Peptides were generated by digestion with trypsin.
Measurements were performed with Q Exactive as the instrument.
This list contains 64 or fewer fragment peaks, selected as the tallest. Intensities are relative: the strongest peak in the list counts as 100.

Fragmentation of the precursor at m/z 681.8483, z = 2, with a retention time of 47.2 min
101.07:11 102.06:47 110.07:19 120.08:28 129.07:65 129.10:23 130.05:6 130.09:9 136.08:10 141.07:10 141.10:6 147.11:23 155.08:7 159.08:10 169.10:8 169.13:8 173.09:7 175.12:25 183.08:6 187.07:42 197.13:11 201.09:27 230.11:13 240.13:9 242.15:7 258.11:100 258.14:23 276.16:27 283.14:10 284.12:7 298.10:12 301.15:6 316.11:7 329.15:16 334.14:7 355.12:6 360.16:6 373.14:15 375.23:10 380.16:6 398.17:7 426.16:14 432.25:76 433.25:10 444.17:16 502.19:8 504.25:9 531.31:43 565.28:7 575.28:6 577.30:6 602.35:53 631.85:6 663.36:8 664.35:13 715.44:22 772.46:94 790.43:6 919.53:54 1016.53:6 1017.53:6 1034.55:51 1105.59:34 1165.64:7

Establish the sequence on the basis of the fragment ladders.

The precursor's neutral mass is 1361.682 Da, given m/z 681.8483 and charge 2+.

Beginning at water plus a proton (19.018), read the y ions from the C-terminus:
y1 147.11: +128.09 = K
y2 276.16: +129.05 = E
y3 375.23: +99.07 = V
y4 432.25: +57.02 = G
y5 531.31: +99.06 = V
y6 602.35: +71.04 = A
y7 715.44: +113.09 = L/I
y8 772.46: +57.02 = G
y9 919.53: +147.07 = F
y10 1034.55: +115.02 = D
y11 1105.59: +71.04 = A
Beyond the last y ion, up to the whole peptide (MH+): 257.10 = a gap that fits A + W, or C(+57.02) + P, or E + Q (order open)

b series, N-terminal end first, starting from the mass of a proton (1.007):
b ion 129.07: +128.06 = a gap that fits Q, or A + G (order open)
b ion 258.11: +129.04 = E
b ion 329.15: +71.04 = A
b ion 444.17: +115.02 = D

These steps get as far as (128.06 Da)EADFGLAVGVEK, leaving the gaps open. Each L may be isoleucine.

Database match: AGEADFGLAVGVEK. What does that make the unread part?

- AG: calculated 128.059, observed 128.06
Peptide mass: 1361.683 Da (calculated).

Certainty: confident, 99%
Peak labels:
- y1, 147.11
- y2, 276.16
- y3, 375.23
- y4, 432.25
- y5, 531.31
- y6, 602.35
- y7, 715.44
- y8, 772.46
- y9, 919.53
- y10, 1034.55
- y11, 1105.59
- b2, 129.07
- b3, 258.11
- b4, 329.15
- b5, 444.17
- y1-H2O, 129.10
- y1-NH3, 130.09
- y2-H2O, 258.14
- y10-NH3, 1017.53
- b5-H2O, 426.16
- a2, 101.07
- a3, 230.11
- a4, 301.15
- internal GE-CO, 159.08
- internal EA-CO, 173.09
- internal EA-H2O, 183.08
- internal GE, 187.07
- internal EA, 201.09
- internal GLA, 242.15
- internal EAD-H2O, 298.10
- internal EAD, 316.11
- internal ADF, 334.14
- internal GEAD, 373.14
- immonium E, 102.06
- immonium F, 120.08